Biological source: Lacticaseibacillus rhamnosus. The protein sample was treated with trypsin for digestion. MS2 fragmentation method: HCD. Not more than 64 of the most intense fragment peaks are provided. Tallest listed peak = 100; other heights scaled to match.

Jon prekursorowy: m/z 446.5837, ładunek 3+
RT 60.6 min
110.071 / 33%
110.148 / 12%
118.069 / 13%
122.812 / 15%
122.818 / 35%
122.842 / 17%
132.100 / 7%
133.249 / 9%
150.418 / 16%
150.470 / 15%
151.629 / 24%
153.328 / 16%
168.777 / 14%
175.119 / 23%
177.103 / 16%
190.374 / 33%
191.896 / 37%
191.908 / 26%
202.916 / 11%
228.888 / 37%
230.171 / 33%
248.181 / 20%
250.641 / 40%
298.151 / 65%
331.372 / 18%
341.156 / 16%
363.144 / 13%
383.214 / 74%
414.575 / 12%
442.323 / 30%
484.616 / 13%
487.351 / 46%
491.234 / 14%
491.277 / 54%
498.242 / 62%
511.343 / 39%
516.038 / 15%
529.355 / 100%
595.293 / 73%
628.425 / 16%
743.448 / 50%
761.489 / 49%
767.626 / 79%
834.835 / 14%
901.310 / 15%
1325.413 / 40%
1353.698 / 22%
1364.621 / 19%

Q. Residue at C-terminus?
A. R (arginine).

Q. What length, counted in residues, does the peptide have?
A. It has 10 residues.

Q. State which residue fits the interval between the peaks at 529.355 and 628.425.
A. With a residue mass of 99.068, valine (V) matches the gap of 99.070.

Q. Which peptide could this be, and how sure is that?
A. [TMT6plex]-VLSVDPDAHR
Assignment confidence: secure, 99%

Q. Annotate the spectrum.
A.
* 529.355 = b3
* 383.214 = y3
* 595.293 = y5
* 298.151 = y5 2+
* 498.242 = y4
* 743.448 = b5
* 511.343 = b3-H2O
* 230.171 = intact tag
* 110.071 = imm(H)
* 442.323 = b2
* 175.119 = y1
* 628.425 = b4

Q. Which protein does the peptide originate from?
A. 30S ribosomal protein S1 (rpsA, A0A0E3CNN1), residues 342 to 351.

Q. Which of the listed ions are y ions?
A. y1, y3, y4 and y5.

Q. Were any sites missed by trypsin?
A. It has none.